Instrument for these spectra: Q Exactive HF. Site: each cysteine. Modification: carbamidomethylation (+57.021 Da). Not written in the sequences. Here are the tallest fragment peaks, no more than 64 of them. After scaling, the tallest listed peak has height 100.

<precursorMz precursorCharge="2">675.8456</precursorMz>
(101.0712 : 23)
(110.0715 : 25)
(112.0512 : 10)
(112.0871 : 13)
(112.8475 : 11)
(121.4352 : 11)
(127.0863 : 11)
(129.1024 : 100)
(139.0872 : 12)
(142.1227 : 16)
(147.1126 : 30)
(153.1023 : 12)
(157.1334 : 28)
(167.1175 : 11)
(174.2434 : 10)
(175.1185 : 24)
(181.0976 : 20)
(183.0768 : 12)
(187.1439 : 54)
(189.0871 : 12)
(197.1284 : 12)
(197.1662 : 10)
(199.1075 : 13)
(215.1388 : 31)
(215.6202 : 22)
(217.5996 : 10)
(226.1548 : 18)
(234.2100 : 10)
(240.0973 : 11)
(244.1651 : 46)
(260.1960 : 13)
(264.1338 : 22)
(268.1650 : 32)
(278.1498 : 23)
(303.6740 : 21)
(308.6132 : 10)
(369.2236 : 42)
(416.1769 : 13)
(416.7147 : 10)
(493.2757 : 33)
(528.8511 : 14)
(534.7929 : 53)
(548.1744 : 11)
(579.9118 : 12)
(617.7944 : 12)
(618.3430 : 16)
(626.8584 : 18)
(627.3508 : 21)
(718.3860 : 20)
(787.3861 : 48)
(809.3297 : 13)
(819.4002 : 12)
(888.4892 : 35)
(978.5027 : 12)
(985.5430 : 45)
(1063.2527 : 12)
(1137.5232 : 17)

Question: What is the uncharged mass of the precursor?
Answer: Multiplying (m/z − 1.00728) by 2 gives a neutral mass of 1349.677 Da.

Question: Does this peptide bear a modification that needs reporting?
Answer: Yes. Present: phosphorylation on T3.

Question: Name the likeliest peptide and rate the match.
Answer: AIT[Phospho]PPQQPYKK - 99%

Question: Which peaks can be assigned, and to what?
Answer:
- y1, 147.11
- y7, 888.49
- y8, 985.54
- y8++, 493.28
- y1-H2O, 129.10
- y9-H3PO4++, 534.79
- b2-H2O, 167.12
- b3-H3PO4, 268.17
- b7-H3PO4, 718.39
- b9-H3PO4, 978.50
- a2, 157.13
- p-H3PO4++, 626.86
- immonium Q, 101.07
- p-H3PO4++ M+1, 627.35

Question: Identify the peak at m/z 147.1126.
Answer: At m/z 147.1126: y1, corresponding to the last residue (K), charge 1+.

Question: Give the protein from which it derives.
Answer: Cyclin-dependent kinase 12 (CDK12, Q9NYV4), residues 690 to 700.